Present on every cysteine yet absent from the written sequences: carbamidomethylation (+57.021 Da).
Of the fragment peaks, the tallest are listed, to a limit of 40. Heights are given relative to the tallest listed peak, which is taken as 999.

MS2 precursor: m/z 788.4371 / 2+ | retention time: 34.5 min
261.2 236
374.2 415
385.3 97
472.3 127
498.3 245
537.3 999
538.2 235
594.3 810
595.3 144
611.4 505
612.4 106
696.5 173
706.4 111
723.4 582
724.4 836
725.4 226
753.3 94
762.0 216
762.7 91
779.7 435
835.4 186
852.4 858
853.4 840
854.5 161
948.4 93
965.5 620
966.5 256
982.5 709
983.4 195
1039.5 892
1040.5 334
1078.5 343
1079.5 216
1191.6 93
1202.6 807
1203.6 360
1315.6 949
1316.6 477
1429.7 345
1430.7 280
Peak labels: 261.2 y2, 374.2 y3, 537.3 y4, 594.3 y5, 723.4 y6, 852.4 y7, 965.5 y8, 1078.5 y9, 1191.6 y10, 696.5 y12^2, 753.3 y13^2, 385.3 b4, 498.3 b5, 611.4 b6, 724.4 b7, 982.5 b9, 1039.5 b10, 1202.6 b11, 1315.6 b12, 1429.7 b13, 948.4 y8-NH3, 706.4 b7-H2O, 835.4 y7-NH3 or b8-H2O, 779.7 p-H2O^2, 538.2 y4 13C, 595.3 y5 13C, 612.4 b6 13C, 725.4 b7 13C, 966.5 y8 13C, 983.4 b9 13C, 1040.5 b10 13C, 1079.5 y9 13C, 1203.6 b11 13C, 1316.6 b12 13C, 1430.7 b13 13C
Candidates, best first:
* AIAEILLEEGYINK, probability 99%
Monoisotopic mass: 1574.8556 Da | Precursor mass error: +2.6 ppm | Matched intensity: 91% | Cleavages seen: 12 of 13 | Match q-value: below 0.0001 | Protein: Small ribosomal subunit protein uS8 (rpsH, A0A0U2VHD9) | Measured neutral mass: 1574.860 Da | Order not fixed by the main ion series: A3-E4

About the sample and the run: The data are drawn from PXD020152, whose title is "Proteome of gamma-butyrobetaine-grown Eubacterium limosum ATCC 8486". Sampled organism(s): Eubacterium limosum. Experimental condition: strain: ATCC 8486; genome: CP019962.1; material: cells; treatment: gamma-butyrobetaine as growth substrate; dose: 50 mM; medium: defined anaerobic low salt medium. The proteins were cleaved with trypsin. These spectra were measured on Orbitrap Fusion. Fragments were measured at unit resolution, so match them within 0.5 m/z.